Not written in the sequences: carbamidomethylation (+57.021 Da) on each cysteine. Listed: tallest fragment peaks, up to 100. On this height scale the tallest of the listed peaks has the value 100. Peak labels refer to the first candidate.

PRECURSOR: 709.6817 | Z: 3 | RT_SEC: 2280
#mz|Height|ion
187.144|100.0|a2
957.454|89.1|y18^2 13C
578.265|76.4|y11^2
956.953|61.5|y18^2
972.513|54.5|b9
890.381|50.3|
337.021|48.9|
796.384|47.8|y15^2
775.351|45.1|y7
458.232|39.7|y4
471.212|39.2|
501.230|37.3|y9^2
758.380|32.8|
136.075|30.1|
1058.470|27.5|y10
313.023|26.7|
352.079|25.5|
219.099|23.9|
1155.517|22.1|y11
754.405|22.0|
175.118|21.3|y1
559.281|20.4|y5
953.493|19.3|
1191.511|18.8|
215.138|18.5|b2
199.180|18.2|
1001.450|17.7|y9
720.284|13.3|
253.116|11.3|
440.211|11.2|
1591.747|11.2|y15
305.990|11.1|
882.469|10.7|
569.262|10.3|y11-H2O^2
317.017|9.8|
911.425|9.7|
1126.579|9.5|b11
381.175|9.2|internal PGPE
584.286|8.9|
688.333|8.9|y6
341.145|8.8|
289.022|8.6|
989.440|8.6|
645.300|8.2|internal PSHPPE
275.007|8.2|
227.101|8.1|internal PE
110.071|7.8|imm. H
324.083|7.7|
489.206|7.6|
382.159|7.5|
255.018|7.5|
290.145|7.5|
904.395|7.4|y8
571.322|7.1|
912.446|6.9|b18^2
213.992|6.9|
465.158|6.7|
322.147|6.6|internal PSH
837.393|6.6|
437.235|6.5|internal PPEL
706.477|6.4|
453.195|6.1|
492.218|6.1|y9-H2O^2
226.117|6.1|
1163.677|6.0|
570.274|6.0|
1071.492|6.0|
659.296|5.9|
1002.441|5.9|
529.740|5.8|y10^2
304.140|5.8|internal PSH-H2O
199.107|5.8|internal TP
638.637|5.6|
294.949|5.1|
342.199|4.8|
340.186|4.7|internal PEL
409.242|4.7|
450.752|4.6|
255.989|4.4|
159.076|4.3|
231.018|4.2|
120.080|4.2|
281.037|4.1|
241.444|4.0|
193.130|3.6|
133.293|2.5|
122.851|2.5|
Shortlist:
1) TLPSHPPELPGPESETPGER [confident, 99%]
Mods: none | Calculated mass: 2126.0280 Da | Mass error: -2.2 ppm | Matched intensity: 55% | Cleavages seen: 12 of 19 | Measured neutral mass: 2126.023 Da

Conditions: Sample origin: Homo sapiens. Fragmentation mode: HCD.